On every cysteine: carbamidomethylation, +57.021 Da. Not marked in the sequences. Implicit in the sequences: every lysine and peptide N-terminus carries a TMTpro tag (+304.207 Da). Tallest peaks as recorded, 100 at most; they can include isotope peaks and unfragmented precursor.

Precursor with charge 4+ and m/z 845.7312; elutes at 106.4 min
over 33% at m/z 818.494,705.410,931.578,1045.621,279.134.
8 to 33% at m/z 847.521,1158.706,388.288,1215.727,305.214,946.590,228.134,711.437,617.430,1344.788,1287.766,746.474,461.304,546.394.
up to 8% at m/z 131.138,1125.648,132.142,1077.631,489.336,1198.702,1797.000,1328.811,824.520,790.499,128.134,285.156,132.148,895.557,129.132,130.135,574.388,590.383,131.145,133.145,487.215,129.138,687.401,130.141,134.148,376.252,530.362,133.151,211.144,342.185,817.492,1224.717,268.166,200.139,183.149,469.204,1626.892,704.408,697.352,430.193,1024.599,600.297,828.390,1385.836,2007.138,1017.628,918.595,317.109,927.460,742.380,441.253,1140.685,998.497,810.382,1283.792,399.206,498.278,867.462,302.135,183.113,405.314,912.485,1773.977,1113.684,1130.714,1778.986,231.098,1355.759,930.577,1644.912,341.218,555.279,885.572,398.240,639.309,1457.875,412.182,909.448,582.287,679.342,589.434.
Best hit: AITDIINIGIGGSDLGPLMVTEALKPY, 0.99
Modified residues: only the fixed ones; Monoisotopic mass: 3378.8970 Da; Precursor mass error: -0.4 ppm; Share of listed intensity explained: 78%; Bonds covered: 20 of 26; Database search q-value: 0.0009; Taxon: Rattus norvegicus; Specificity: one end was not made by the enzyme; Order not shown by the fragments: G12-D14, L15-L18, P26-Y27
Explained peaks: [(818.494, "b5+"), (705.410, "b4+"), (931.578, "b6+"), (1045.621, "b7+"), (279.134, "y2+"), (1158.706, "b8+"), (1215.727, "b9+"), (305.214, "tag ion"), (228.134, "internal-IN"), (711.437, "y3+"), (617.430, "internal-ALK"), (746.474, "internal-EALK"), (546.394, "internal-LK"), (131.138, "reporter"), (1125.648, "y7+"), (132.142, "reporter"), (489.336, "b2+"), (1198.702, "b9-NH3+"), (1797.000, "b16-H2O+"), (1328.811, "b10+"), (824.520, "y4+"), (790.499, "a5+"), (128.134, "reporter"), (285.156, "internal-NIG"), (132.148, "reporter"), (895.557, "y5+"), (129.132, "reporter"), (130.135, "reporter"), (590.383, "b3+"), (131.145, "reporter"), (133.145, "reporter"), (129.138, "reporter"), (687.401, "b4-H2O+"), (130.141, "reporter"), (134.148, "reporter"), (376.252, "b1+"), (530.362, "internal-KP"), (133.151, "reporter"), (211.144, "internal-PL"), (342.185, "internal-PLM"), (1224.717, "y8+"), (268.166, "internal-LGP"), (200.139, "internal-IN-CO"), (183.149, "internal-PL-CO"), (1626.892, "b14-H2O+"), (1024.599, "y6+"), (1385.836, "b11+"), (2007.138, "b18-H2O+"), (1017.628, "a7+"), (317.109, "internal-GGSD"), (441.253, "internal-PLMV"), (1140.685, "b8-H2O+"), (399.206, "internal-GPLM"), (302.135, "internal-TEA"), (1130.714, "a8+"), (231.098, "internal-TE"), (1355.759, "y9+"), (1644.912, "b14+"), (341.218, "internal-IIN"), (398.240, "internal-INIG")]

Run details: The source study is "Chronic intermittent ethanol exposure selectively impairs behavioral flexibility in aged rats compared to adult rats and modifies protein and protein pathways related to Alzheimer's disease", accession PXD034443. This sample is of Rattus norvegicus origin. Experimental condition: material: hippocampus; time: aged (70 weeks old at start); tmt mix: ethanol gavage and water gavage rats; fraction: 15. The enzyme used for digestion was trypsin. MS/MS acquired on Q Exactive HF.